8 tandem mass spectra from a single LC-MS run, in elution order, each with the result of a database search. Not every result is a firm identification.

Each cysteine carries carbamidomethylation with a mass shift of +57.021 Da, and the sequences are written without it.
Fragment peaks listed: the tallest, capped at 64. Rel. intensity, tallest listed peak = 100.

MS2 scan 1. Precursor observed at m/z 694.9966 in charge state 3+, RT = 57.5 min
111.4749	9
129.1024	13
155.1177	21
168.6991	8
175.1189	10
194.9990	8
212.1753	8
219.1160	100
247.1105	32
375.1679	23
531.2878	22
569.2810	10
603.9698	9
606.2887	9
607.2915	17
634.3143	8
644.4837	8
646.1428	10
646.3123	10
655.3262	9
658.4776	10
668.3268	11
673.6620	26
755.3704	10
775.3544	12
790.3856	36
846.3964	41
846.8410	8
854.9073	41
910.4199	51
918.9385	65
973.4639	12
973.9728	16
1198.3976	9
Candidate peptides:
1. M(ox)VQEAEK(gg)YKAEDEVQR [55%]
2. M(ox)VQEAEKYK(gg)AEDEVQR [45%]
The doubt is over which residue is modified.
Identified fragments (best match): a2 at 219.1160; y14++ at 918.9385; y14-NH3++ at 910.4199; y13++ at 854.9073; y7 at 846.3964; y12++ at 790.3856; b2 at 247.1105; precursor-CH4SO+++ at 673.6620; b3 at 375.1679; y4 at 531.2878; y6 at 775.3544; y9++ at 569.2810; y1 at 175.1189; y5 at 646.3123; int AEK(gg)Y at 606.2887

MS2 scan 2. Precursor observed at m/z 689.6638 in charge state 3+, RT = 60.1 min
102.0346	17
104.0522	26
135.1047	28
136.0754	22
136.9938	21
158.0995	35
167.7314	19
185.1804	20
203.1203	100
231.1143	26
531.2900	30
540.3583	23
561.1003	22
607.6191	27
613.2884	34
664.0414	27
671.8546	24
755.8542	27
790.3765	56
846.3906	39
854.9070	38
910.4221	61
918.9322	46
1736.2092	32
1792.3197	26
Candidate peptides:
1. MVQEAEKYK(gg)AEDEVQR [55%]
2. MVQEAEK(gg)YKAEDEVQR [30%]
The doubt is over which residue is modified.
Identified fragments (best match): a2 at 203.1203; y14-NH3++ at 910.4221; y12++ at 790.3765; y14++ at 918.9322; y7 at 846.3906; y13++ at 854.9070; y4 at 531.2900; imm M at 104.0522; b2 at 231.1143; imm Y at 136.0754

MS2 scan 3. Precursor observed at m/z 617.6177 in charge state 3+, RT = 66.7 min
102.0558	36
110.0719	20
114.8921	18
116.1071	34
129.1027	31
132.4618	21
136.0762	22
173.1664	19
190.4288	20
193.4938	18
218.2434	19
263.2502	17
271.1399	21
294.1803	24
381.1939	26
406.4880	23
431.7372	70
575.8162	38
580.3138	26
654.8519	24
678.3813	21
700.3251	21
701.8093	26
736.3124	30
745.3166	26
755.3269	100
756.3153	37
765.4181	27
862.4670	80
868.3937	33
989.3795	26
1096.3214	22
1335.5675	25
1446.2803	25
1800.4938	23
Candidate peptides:
1. GK(gg)SDENEDPSVVGEFK [90%]
Identified fragments: y8 at 862.4670; y8++ at 431.7372; imm E at 102.0558; y1-H2O at 129.1027; y7 at 765.4181; b6 at 745.3166; b8 at 989.3795; y2 at 294.1803; y6 at 678.3813

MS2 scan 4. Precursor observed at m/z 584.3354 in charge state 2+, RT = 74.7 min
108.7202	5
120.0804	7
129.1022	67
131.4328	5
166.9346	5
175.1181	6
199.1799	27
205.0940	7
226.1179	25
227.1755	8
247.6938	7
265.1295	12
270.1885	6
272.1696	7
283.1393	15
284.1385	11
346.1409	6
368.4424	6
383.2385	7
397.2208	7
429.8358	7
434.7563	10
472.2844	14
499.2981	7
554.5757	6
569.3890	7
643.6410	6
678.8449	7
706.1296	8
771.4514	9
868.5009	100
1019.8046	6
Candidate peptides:
1. GNKPWISLPR [85%]
Identified fragments: y7 at 868.5009; b3-NH3 at 283.1393; y4 at 472.2844; y7++ at 434.7563; y6 at 771.4514; y2 at 272.1696; b4 at 397.2208; y1 at 175.1181

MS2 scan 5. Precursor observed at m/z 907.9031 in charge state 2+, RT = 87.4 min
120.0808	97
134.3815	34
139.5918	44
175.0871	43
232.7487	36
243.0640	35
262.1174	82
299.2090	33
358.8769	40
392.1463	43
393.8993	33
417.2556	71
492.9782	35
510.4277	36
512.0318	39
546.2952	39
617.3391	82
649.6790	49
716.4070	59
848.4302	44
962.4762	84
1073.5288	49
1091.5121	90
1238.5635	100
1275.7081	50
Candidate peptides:
1. FNADEFEDMVAEK(gg)R [99%]
Identified fragments: y9 at 1238.5635; imm F at 120.0808; y8 at 1091.5121; y7 at 962.4762; y4 at 617.3391; b2 at 262.1174; y2 at 417.2556; y5 at 716.4070; int DEF at 392.1463; y3 at 546.2952

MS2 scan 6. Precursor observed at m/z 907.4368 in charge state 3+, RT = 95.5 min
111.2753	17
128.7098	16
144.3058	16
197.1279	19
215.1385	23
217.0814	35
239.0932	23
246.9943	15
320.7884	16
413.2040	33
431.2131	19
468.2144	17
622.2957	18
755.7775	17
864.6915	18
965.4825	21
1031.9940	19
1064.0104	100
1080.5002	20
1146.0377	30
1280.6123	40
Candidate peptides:
1. TDITYPAGFM(ox)DVISIDK(gg)TGENFR [90%]
Identified fragments: y18++ at 1064.0104; y10 at 1280.6123; b2 at 217.0814; b4-H2O at 413.2040; int IT at 215.1385; y7 at 965.4825; y8 at 1080.5002; int IT-H2O at 197.1279; b4 at 431.2131; y5 at 622.2957

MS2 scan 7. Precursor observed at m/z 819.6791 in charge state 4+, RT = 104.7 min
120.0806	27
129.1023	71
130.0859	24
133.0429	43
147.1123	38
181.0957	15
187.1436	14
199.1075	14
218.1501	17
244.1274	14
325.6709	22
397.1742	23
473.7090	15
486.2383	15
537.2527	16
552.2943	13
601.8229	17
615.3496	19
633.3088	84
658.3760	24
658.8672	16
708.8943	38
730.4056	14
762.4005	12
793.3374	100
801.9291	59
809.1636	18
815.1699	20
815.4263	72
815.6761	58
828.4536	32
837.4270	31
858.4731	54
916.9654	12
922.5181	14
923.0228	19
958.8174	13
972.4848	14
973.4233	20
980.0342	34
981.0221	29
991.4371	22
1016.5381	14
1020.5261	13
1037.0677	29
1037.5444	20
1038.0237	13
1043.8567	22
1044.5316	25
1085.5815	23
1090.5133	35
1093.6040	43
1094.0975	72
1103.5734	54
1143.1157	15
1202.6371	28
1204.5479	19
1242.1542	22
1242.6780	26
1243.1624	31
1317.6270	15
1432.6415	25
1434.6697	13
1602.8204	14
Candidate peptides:
1. RNQSFCPTVNLDKLWTLVSEQTRVNAAK [99%]
Identified fragments: b6 at 793.3374; b5 at 633.3088; y19++ isotope at 1094.0975; precursor-NH3++++ at 815.4263; y1-H2O at 129.1023; y14++ at 801.9291; precursor-NH3++++ isotope at 815.6761; y10 at 1103.5734; y15++ at 858.4731; imm C(cam) at 133.0429; y19++ at 1093.6040; y1 at 147.1123; y13++ at 708.8943; b9 at 1090.5133; y17++ at 980.0342; y22+++ at 828.4536; b14++ at 837.4270; y11 at 1202.6371; imm F at 120.0806; b12 at 1432.6415; y1-NH3 at 130.0859; y12++ at 658.3760; y10-H2O at 1085.5815; b6++ at 397.1742; b27+++ at 1043.8567; b8 at 991.4371; precursor-H2O++++ at 815.1699; b17++ at 1037.5444; b8-H2O at 973.4233; y16+++ at 615.3496; b10 at 1204.5479; y16++ isotope at 923.0228; y11++ at 601.8229; y2 at 218.1501; b9-NH3++ at 537.2527; b11 at 1317.6270; int PT-H2O at 181.0957; b4 at 486.2383; y20++ at 1143.1157; y9 at 1016.5381; b16-NH3++ at 972.4848; int PT at 199.1075; y16++ at 922.5181; int DK at 244.1274; y10++ at 552.2943

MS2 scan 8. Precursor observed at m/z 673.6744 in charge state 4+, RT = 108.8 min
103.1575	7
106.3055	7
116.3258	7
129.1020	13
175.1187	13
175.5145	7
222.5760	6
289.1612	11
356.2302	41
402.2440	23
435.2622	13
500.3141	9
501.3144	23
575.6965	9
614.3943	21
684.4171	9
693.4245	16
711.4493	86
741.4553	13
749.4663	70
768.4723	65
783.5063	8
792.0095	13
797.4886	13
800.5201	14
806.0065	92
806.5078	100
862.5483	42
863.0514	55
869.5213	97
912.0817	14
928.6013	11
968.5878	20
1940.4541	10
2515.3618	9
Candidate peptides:
1. GKRVVFLKQLASGLLLVTGPLVLNR [98%]
Identified fragments: b15++ isotope at 806.5078; y8 at 869.5213; b15++ at 806.0065; y6 at 711.4493; b14++ at 749.4663; y7 at 768.4723; b16++ isotope at 863.0514; b16++ at 862.5483; y6++ at 356.2302; y3 at 402.2440; y4 at 501.3144; y5 at 614.3943; y9 at 968.5878; b20+++ at 693.4245; b7 at 800.5201; b17++ at 912.0817; y8++ at 435.2622; y1 at 175.1187; b15-NH3++ at 797.4886; b8 at 928.6013; y2 at 289.1612; b13-NH3++ at 684.4171

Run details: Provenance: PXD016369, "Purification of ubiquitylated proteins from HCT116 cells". The sample was obtained from Homo sapiens. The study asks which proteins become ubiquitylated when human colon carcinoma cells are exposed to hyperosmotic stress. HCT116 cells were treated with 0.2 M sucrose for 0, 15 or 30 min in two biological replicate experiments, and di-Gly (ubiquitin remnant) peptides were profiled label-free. Urea lysis with bortezomib; ubiquitylated proteins captured with biotinylated TR-TUBE and streptavidin beads, trypsin digestion, K-ε-GG antibody enrichment of di-Gly peptides, SDB/GC desalting; label-free LC-MS/MS on Q Exactive. Experimental condition: strain: HCT116; material: cells; health: colon carcinoma; treatment: untreated; dose: 0 M; time: 0 min; extract: di-Gly peptide enrichment of TUBE-captured ubiquitylated proteins. The sample was digested using trypsin. Recorded on Q Exactive.